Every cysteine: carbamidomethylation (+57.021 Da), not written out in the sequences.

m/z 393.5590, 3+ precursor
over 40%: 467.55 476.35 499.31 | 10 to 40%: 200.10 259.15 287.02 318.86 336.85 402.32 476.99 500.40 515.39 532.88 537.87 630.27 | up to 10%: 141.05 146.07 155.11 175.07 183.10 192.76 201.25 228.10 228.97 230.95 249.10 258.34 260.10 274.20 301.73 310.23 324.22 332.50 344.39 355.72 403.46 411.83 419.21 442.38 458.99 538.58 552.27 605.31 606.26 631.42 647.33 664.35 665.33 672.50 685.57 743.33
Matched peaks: 175.07 (y1); 274.20 (y2); 402.32 (y3); 515.39 (y4); 258.34 (y4²⁺); 685.57 (y6); 411.83 (y7²⁺); 476.35 (y8²⁺); 532.88 (y9²⁺); 228.10 (b2); 664.35 (b6); 467.55 (y8-H2O²⁺); 647.33 (b6-NH3); 200.10 (a2); 403.46 (y3 iso1); 665.33 (b6 iso1)
Rank 1: NIEHAVIQVR
Posterior probability: 0.99
Mods: none
Molecular formula: C51H87N17O15
Intensity explained: 51%
Backbone bonds with an ion: 8 of 9
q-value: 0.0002
Protein's organism: Bacillus subtilis
Precursor neutral mass: 1177.655 Da

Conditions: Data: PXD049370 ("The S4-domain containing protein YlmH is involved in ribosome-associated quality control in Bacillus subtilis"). Taxonomy: Bacillus subtilis subsp. subtilis str. 168. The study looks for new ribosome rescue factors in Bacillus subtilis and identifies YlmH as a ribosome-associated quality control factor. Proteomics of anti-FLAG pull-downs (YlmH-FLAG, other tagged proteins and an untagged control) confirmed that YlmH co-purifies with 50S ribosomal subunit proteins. Experimental condition: strain: 168; material: cells; medium: LB; extract: anti-FLAG affinity pull-down, in-gel tryptic digest. The proteins underwent trypsin digestion. The mass spectrometer used for acquisition was Q Exactive Plus. MS2 resolution: low (0.5 m/z tolerance).